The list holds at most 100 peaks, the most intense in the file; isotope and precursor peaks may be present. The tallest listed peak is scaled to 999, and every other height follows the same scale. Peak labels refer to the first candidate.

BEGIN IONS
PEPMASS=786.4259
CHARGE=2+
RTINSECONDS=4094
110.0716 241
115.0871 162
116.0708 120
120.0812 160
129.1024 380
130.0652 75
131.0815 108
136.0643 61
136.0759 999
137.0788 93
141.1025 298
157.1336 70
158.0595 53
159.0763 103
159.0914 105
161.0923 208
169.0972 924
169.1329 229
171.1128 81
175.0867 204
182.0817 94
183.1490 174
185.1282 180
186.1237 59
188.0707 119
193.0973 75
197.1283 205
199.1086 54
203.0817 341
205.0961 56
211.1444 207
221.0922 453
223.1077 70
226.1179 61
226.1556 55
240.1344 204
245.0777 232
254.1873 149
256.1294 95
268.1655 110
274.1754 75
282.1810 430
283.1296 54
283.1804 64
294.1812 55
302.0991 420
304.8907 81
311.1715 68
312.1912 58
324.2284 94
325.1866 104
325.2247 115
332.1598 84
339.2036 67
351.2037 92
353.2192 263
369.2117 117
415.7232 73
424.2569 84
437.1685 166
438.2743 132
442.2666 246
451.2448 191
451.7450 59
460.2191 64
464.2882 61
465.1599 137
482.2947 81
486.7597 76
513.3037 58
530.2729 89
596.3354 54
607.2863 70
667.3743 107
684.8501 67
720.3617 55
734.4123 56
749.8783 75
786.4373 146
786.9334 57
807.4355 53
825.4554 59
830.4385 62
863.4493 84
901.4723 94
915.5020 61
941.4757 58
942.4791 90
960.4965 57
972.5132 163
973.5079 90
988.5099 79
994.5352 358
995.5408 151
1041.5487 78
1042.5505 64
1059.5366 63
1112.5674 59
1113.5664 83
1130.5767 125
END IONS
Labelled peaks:
| m/z | ion |
|---|---|
| 161.09 | y2 |
| 274.18 | y3 |
| 442.27 | y5 |
| 513.30 | y6 |
| 159.08 | b2 |
| 256.13 | b3 |
| 369.21 | b4 |
| 482.29 | b5 |
| 596.34 | b6 |
| 825.46 | b9 |
| 988.51 | b10 |
| 1059.54 | b11 |
| 1130.58 | b12 |
| 351.20 | b4-H2O |
| 464.29 | b5-H2O |
| 807.44 | b9-H2O |
| 1041.55 | b11-H2O |
| 1112.57 | b12-H2O |
| 1113.57 | b12-NH3 |
| 131.08 | a2 |
| 240.13 | internal AAP |
| 282.18 | internal API |
| 311.17 | internal AAPA |
| 324.23 | internal PII |
| 353.22 | internal APAI |
| 438.27 | internal PIIN |
| 136.08 | immonium Y |
| 137.08 | immonium Y 13C |
| 1042.55 | b11-H2O 13C |
Top hit: SAPIINSAAYAAPAIAA
Probability: 50%
Lower-ranked matches: SAPLINSAAYAAPAIAA (50%)
The I/L forms fit the peaks equally well.

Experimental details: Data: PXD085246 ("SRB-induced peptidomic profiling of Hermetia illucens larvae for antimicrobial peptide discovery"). Species: Hermetia illucens. The study looks for antimicrobial peptides that black soldier fly larvae make when challenged with the sulfate-reducing bacterium Desulfovibrio vulgaris. Fifth-instar larvae injected with D. vulgaris were compared with untreated control larvae by peptidomics, and upregulated peptides were screened as antimicrobial candidates. Experimental condition: material: whole larvae; time: fifth-instar larvae, 24 h after challenge; treatment: untreated control; extract: 8 M urea lysate, ultrafiltration filtrate (peptides). Keep in mind that nobody digested this sample with a protease before measuring it. Mass spectrometer Q Exactive HF-X, fragmentation HCD.